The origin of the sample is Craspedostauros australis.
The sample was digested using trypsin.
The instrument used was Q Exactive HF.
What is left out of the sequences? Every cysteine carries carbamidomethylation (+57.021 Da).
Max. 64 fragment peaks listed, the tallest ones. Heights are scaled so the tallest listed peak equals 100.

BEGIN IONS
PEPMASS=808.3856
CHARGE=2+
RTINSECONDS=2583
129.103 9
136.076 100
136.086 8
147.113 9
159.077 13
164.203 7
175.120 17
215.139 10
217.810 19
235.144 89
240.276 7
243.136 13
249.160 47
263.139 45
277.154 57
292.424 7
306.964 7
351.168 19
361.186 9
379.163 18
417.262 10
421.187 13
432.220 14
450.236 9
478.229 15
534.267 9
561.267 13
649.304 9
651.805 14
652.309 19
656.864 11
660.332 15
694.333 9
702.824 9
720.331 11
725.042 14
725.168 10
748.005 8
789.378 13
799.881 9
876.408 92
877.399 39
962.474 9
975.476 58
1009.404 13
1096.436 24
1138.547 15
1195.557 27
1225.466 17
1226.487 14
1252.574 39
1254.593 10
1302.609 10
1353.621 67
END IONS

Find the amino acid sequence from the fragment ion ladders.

Precursor m/z 808.3856, charge 2+, neutral mass 1614.757 Da.

The y-ion series, read from the C-terminus, with a start of 19.018 (water plus a proton):
y1 175.120: +156.102 = R
y(n) 361.186: +186.066 = possibly W, or A + D, or E + G
y(n) 432.220: +71.034 = A
y(n) 561.267: +129.047 = E
y(n) 660.332: +99.065 = V
y(n) 789.378: +129.046 = E
y(n) 876.408: +87.030 = S
y(n) 975.476: +99.068 = V
y(n) 1138.547: +163.071 = Y
y(n) 1195.557: +57.010 = G
y(n) 1252.574: +57.017 = G
y(n) 1353.621: +101.047 = T
Last y ion to MH+: 262.14 = possibly V + Y

b fragments, read from the N-terminus, starting with one proton (1.007):
b2 263.139: +262.132 = possibly V + Y
b(n) 478.229: +215.090 = possibly N + T, or Q + S

That gives <gap 262.132>TGGYVSEVEA<gap 186.066>R; these steps do not settle the rest.

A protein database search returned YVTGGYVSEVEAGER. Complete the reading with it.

262.132 = YV (calculated 262.132)
186.066 = GE (calculated 186.064)
The whole peptide comes to 1614.753 Da, against 1614.757 measured.

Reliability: very strong
Peak assignments: {"136.076": "Imm-Y", "159.077": "internal-TG", "175.120": "y1", "235.144": "a2", "263.139": "b2", "361.186": "y3", "379.163": "internal-TGGY", "432.220": "y4", "450.236": "a5", "478.229": "b5", "561.267": "y5", "660.332": "y6", "789.378": "y7", "799.881": "prec-17^2+", "876.408": "y8", "975.476": "y9", "1138.547": "y10", "1195.557": "y11", "1252.574": "y12", "1353.621": "y13"}